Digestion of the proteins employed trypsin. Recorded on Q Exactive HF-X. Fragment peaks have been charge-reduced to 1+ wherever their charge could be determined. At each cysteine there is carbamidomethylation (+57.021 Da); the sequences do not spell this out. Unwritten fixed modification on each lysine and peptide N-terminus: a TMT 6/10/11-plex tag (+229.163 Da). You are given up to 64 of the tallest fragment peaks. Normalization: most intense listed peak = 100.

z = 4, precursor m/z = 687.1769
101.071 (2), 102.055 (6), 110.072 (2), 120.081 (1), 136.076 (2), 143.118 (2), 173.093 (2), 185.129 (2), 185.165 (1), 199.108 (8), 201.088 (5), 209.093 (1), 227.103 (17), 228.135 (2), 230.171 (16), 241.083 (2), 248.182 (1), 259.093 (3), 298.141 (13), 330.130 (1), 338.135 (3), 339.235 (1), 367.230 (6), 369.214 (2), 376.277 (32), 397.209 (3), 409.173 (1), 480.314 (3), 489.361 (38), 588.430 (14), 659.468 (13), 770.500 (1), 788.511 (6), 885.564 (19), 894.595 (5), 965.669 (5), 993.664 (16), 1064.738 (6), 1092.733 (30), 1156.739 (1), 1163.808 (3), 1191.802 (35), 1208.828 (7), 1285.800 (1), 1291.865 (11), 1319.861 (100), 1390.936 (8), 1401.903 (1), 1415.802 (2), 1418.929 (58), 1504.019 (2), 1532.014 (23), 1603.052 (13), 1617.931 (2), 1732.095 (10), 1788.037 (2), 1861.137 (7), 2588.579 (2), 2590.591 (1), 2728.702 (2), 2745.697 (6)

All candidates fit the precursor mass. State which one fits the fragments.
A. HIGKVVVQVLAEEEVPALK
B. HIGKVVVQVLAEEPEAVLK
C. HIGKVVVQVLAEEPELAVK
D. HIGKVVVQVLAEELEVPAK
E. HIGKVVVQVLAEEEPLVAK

Pick B, HIGKVVVQVLAEEPEAVLK.

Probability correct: 99%
Peak annotations: 101.071 (immonium Q) | 102.055 (immonium E) | 110.072 (immonium H) | 173.093 (AE-CO internal) | 185.129 (LA internal) | 199.108 (EP-CO internal) | 201.088 (AE internal) | 209.093 (EP-H2O internal) | 227.103 (EP internal) | 228.135 (VQ internal) | 230.171 (cleaved tag) | 241.083 (EE-H2O internal) | 259.093 (EE internal) | 298.141 (PEA internal) | 330.130 (AEE internal) | 339.235 (a1) | 367.230 (b1) | 376.277 (y1) | 397.209 (PEAV internal) | 480.314 (b2) | 489.361 (y2) | 588.430 (y3) | 659.468 (y4) | 770.500 (y5-H2O) | 788.511 (y5) | 885.564 (y6) | 894.595 (b4) | 965.669 (a5) | 993.664 (b5) | 1064.738 (a6) | 1092.733 (b6) | 1163.808 (a7) | 1191.802 (b7) | 1291.865 (a8) | 1319.861 (b8) | 1390.936 (a9) | 1401.903 (b9-NH3) | 1418.929 (b9) | 1504.019 (a10) | 1532.014 (b10) | 1603.052 (b11) | 1732.095 (b12) | 1861.137 (b13) | 2745.697 (precursor)